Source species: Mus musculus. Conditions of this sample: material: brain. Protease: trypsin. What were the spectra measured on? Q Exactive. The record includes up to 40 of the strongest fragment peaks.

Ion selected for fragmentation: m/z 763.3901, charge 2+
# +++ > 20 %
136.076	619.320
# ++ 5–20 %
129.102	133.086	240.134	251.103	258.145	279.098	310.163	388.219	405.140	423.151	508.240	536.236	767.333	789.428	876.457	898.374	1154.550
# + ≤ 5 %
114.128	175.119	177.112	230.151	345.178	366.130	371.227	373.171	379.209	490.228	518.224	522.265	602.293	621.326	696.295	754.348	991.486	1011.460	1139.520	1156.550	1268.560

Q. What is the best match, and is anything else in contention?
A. VSGKYDSGIPPYSR
Posterior probability: 99%
Could also be: none

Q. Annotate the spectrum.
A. y5 619.320 | immonium Y 136.076 | y10 1154.550 | y8 876.457 | int YD 279.098 | int YDSG 423.151 | int SGI-H2O 240.134 | int YS 251.103 | int SGI 258.145 | y7 789.428 | int DSGI 373.171 | y4 522.265 | int YDS 366.130 | y9 991.486 | y1 175.119 | y5-NH3 602.293